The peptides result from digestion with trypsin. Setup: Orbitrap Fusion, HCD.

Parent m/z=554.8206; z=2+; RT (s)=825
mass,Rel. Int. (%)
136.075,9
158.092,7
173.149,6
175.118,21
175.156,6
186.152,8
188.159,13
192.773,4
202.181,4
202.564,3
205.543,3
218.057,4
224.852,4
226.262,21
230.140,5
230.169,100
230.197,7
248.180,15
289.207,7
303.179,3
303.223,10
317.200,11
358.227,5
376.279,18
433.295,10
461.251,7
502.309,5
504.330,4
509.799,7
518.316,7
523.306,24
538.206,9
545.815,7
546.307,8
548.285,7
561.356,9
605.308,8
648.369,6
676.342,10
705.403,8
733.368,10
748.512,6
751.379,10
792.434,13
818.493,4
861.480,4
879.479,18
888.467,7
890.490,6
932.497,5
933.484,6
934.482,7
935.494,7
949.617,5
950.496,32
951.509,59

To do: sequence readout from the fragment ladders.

Neutral precursor mass: 1107.627 Da, from m/z 554.8206 at charge 2+.

Starting from water plus a proton (19.018), the y series reads from the C-terminus:
y1 376.279: +357.261 = K(+229.16)
y2 433.295: +57.016 = G
y3 504.330: +71.035 = A
y4 561.356: +57.026 = G
y6 705.403: +144.047 = a gap (could be G + S, in either order)
y7 792.434: +87.031 = S
Intact peptide (MH+) less the final y ion: 316.20 = S with the terminal +229.16

For the b series, read from the N-terminus and start from a proton (1.007):
b1 317.200: +316.193 = S with the terminal +229.16
b3 461.251: +144.051 = a gap (could be G + S, in either order)
b4 548.285: +87.034 = S
b5 605.308: +57.023 = G
b6 676.342: +71.034 = A
b7 733.368: +57.026 = G
How far from the last b ion to MH+ minus water? 357.26 = K(+229.16)

Given the precursor mass, the b ion at 461.251 and the y ion at 705.403 break bonds that are 57.01 apart: G

The matched peptide reads (tmt)-SSGSGAGK(tmt) and has a calculated mass of 1107.629 Da.

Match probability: 99%
Peak annotations: 230.169 -> intact tag | 289.207 -> a1 | 317.200 -> b1 | 376.279 -> y1 | 433.295 -> y2 | 461.251 -> b3 | 504.330 -> y3 | 545.815 -> prec-H2O++ | 546.307 -> prec-NH3++ | 548.285 -> b4 | 561.356 -> y4 | 605.308 -> b5 | 676.342 -> b6 | 705.403 -> y6 | 733.368 -> b7 | 792.434 -> y7